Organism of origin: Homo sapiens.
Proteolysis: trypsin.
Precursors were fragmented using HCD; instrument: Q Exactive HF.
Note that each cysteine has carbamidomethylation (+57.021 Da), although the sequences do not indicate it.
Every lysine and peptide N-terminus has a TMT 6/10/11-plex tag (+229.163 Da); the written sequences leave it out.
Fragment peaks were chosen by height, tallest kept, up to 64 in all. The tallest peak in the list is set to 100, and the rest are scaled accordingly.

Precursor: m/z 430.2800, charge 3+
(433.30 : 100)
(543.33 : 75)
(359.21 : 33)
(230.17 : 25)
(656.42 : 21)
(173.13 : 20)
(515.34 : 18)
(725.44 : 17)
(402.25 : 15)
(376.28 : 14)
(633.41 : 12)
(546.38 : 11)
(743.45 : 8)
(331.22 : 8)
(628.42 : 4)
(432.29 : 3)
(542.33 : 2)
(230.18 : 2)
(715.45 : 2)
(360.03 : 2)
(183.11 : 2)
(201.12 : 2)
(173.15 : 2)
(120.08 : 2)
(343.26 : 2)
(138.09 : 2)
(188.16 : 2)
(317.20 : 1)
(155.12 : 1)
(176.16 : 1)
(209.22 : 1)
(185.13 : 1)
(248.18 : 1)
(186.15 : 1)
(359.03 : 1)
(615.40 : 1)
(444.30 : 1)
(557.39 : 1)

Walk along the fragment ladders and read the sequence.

Since the precursor at m/z 430.2800 has charge 3+, its neutral mass is 1287.818 Da.

The y series is read from the C-terminus and starts from water plus a proton (19.018):
y1 376.28: +357.26 = K(+229.16)
y2 433.30: +57.02 = G
y3 546.38: +113.08 = L/I
y4 633.41: +87.03 = S
How far from the last y ion to MH+? 655.42 = a stretch that the mass alone does not identify

Series: b; read from: N-terminus; start: a proton (1.007):
b1 359.21: +358.20 = E with the terminal +229.16
b3 543.33: +184.12 = perhaps A + L/I (order unknown)
b4 656.42: +113.09 = L/I
b5 743.45: +87.03 = S
Last b ion to MH+ minus water: 527.36 = a stretch that the mass alone does not identify

These steps get as far as E<184.12>LSLGK, leaving the gaps open. L = Leu or Ile.

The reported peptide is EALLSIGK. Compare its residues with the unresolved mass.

- AL: calculated 184.121, observed 184.12
Calculated mass 1287.817 Da; observed 1287.818 Da.

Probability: 99%
Annotated peaks:
433.30 y2
543.33 b3
359.21 b1
230.17 whole tag
656.42 b4
173.13 LS-CO internal
515.34 a3
725.44 b5-H2O
402.25 a2
376.28 y1
633.41 y4
546.38 y3
743.45 b5
331.22 a1
628.42 a4
715.45 a5
183.11 LS-H2O internal
201.12 LS internal
185.13 AL internal
615.40 y4-H2O